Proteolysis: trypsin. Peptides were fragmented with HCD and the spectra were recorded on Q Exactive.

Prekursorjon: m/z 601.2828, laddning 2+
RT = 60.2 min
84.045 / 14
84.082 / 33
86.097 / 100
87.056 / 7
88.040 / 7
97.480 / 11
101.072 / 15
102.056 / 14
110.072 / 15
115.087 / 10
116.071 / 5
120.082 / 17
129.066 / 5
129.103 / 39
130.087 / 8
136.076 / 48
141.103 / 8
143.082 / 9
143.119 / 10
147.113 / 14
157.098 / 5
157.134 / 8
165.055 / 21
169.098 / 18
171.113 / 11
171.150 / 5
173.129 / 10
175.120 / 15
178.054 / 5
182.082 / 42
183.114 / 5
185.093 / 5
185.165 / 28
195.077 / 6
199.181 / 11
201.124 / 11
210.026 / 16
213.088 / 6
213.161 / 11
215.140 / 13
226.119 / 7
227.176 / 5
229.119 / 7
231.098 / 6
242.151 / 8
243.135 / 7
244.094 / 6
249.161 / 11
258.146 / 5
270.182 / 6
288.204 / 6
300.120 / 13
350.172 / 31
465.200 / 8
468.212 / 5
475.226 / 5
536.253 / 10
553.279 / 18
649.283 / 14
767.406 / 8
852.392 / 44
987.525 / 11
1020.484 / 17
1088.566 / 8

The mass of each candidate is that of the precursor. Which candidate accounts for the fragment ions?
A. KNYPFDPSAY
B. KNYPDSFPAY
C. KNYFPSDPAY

C, namely KNYFPSDPAY. Matched b and y fragment ions: 3 for A, 5 for B and 8 for C.

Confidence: almost certain, 99%
Fragment annotation: Imm-K-NH3 (84.082); Imm-N (87.056); Imm-D (88.040); Imm-F (120.082); Imm-Y (136.076); y1 (182.082); b2-NH3 (226.119); internal PSD (300.120); y3 (350.172); y4 (465.200); internal PSDPA (468.212); b8²⁺ (475.226); b4-NH3 (536.253); b4 (553.279); y6 (649.283); b7 (852.392); b9 (1020.484)